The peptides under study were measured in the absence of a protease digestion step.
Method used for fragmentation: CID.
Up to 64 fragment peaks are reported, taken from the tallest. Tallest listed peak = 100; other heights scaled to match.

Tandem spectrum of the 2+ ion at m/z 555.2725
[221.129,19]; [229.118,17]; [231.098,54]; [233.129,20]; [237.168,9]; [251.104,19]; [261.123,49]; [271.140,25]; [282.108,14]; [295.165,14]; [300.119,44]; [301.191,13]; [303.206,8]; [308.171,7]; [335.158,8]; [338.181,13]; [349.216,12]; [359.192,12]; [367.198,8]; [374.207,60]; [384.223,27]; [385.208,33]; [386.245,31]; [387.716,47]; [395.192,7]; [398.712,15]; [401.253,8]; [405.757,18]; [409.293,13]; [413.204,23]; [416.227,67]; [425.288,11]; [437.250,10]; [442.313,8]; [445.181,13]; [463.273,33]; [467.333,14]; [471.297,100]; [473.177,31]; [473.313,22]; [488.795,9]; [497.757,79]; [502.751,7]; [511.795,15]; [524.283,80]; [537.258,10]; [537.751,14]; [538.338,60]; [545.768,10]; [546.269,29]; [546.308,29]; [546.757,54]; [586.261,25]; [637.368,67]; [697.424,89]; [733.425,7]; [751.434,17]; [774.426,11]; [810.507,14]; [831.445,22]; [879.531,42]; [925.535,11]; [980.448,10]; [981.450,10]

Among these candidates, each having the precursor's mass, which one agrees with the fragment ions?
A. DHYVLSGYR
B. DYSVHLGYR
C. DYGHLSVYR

It is C, DYGHLSVYR.

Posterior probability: 0.99
Ions assigned:
251.104: a2
308.171: GHL internal
338.181: y2
387.716: y6^2
416.227: y7^2
437.250: y3
445.181: a4
473.177: b4
497.757: y8^2
524.283: y4
546.269: precursor-H2O^2
546.757: precursor-NH3^2
586.261: b5
637.368: y5
774.426: y6
831.445: y7